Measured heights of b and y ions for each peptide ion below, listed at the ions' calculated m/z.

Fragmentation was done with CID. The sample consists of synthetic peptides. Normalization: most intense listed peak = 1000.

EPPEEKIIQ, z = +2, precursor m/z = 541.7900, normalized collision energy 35
pk 227.103 70 "b2" | pk 260.160 210 "y2" |
pk 315.695 110 "y5²⁺" | pk 355.671 130 "b6²⁺" |
pk 373.245 40 "y3" | pk 412.213 30 "b7²⁺" |
pk 428.742 1000 "y7²⁺" | pk 453.198 20 "b4" |
pk 468.755 130 "b8²⁺" | pk 477.269 100 "y8²⁺" |
pk 501.340 270 "y4" | pk 630.382 70 "y5" |
pk 710.336 30 "b6" | pk 759.425 30 "y6" |
pk 823.420 50 "b7" | pk 856.477 120 "y7" |
pk 936.504 260 "b8"

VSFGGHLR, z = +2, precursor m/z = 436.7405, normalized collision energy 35
pk 175.119 40 "y1" | pk 187.108 100 "b2" |
pk 241.645 20 "y4²⁺" | pk 270.156 30 "y5²⁺" |
pk 288.203 70 "y2" | pk 334.176 20 "b3" |
pk 343.690 1000 "y6²⁺" | pk 387.206 570 "y7²⁺" |
pk 391.198 50 "b4" | pk 425.262 80 "y3" |
pk 482.283 100 "y4" | pk 539.305 340 "y5" |
pk 585.278 30 "b6" | pk 686.373 340 "y6" |
pk 698.362 40 "b7" | pk 773.405 100 "y7"

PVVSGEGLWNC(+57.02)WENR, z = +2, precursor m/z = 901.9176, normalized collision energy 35
pk 289.162 60 "y2" | pk 296.197 90 "b3" |
pk 383.229 70 "b4" | pk 418.204 110 "y3" |
pk 440.250 40 "b5" | pk 569.293 180 "b6" |
pk 604.284 200 "y4" | pk 626.314 80 "b7" |
pk 682.296 10 "y10²⁺" | pk 710.807 40 "y11²⁺" |
pk 739.398 350 "b8" | pk 754.323 80 "y12²⁺" |
pk 764.314 330 "y5" | pk 803.857 380 "y13²⁺" |
pk 853.391 40 "y14²⁺" | pk 878.357 740 "y6" |
pk 925.478 200 "b9" | pk 1039.521 120 "b10" |
pk 1064.437 1000 "y7" | pk 1177.521 190 "y8" |
pk 1199.551 60 "b11" | pk 1234.542 660 "y9" |
pk 1363.585 110 "y10" | pk 1385.631 70 "b12" |
pk 1420.606 270 "y11" | pk 1507.638 360 "y12" |
pk 1514.673 90 "b13" | pk 1606.707 140 "y13" |
pk 1628.716 30 "b14"

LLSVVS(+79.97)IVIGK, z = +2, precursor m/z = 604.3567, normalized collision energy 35
pk 204.134 180 "y2" | pk 227.175 320 "b2" |
pk 314.207 80 "b3" | pk 317.218 290 "y3" |
pk 348.688 30 "y6²⁺" | pk 398.222 80 "y7²⁺" |
pk 413.276 110 "b4" | pk 416.287 140 "y4" |
pk 447.757 60 "y8²⁺" | pk 491.273 430 "y9²⁺" |
pk 512.344 130 "b5" | pk 529.371 90 "y5" |
pk 547.815 200 "y10²⁺" | pk 679.343 20 "b6" |
pk 696.369 240 "y6" | pk 792.427 30 "b7" |
pk 795.438 310 "y7" | pk 891.495 90 "b8" |
pk 894.506 130 "y8" | pk 981.538 1000 "y9" |
pk 1004.579 140 "b9" | pk 1061.601 30 "b10" |
pk 1094.622 20 "y10"